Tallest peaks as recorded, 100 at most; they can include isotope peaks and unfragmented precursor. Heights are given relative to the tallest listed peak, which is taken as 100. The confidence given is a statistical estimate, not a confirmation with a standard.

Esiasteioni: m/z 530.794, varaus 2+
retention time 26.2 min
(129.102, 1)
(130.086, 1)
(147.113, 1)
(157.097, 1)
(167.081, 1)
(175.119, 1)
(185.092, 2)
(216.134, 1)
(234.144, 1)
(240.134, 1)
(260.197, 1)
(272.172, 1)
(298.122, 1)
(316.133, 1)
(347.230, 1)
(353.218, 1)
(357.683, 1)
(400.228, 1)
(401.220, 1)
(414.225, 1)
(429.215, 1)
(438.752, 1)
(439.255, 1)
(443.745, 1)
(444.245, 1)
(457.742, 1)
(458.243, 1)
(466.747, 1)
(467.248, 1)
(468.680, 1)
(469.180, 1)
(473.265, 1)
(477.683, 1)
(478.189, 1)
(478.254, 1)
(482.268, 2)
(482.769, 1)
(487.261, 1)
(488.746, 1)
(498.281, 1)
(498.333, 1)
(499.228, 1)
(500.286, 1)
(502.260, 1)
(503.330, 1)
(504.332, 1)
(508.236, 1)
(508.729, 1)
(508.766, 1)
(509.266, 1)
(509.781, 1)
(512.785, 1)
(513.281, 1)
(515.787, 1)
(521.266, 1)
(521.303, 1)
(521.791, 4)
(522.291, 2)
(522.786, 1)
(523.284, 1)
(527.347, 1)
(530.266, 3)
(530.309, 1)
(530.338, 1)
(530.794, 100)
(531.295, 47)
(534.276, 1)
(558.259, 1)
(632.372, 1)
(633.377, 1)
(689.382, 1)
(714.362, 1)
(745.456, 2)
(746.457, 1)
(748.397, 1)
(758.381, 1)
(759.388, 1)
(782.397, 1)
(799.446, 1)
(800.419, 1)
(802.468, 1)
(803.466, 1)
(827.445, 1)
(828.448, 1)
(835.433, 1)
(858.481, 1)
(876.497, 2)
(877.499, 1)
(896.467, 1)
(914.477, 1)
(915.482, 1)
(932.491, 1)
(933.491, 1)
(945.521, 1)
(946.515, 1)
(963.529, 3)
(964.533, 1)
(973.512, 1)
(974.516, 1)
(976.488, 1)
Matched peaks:
147.11,y1
234.14,y2
347.23,y3
503.33,y4
632.37,y5
745.46,y6
876.50,y7
438.75,y7^2+
963.53,y8
482.27,y8^2+
185.09,b2
316.13,b3
429.22,b4
558.26,b5
714.36,b6
357.68,b6^2+
827.45,b7
414.23,b7^2+
914.48,b8
457.74,b8^2+
129.10,y1-18
130.09,y1-17
216.13,y2-18
858.48,y7-18
945.52,y8-18
473.27,y8-18^2+
167.08,b2-18
298.12,b3-18
896.47,b8-18
157.10,a2
401.22,a4
530.27,a5
799.45,a7
521.79,p-18^2+
530.79,p^2+
439.26,y7^2+ iso1
458.24,b8^2+ iso1
482.77,y8^2+ iso1
504.33,y4 iso1
522.29,p-18^2+ iso1
531.30,p^2+ iso1
633.38,y5 iso1
746.46,y6 iso1
828.45,b7 iso1
877.50,y7 iso1
915.48,b8 iso1
964.53,y8 iso1
Putative IDs:
* PSMLERISK, 99%
Elemental formula: C45H81N13O14S
Calculated monoisotopic mass: 1059.5747 Da
Order not fixed by the main ion series: none

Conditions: Recorded for this sample: run type: standard. For these spectra the fragmentation method was HCD. Origin: chemical peptide synthesis.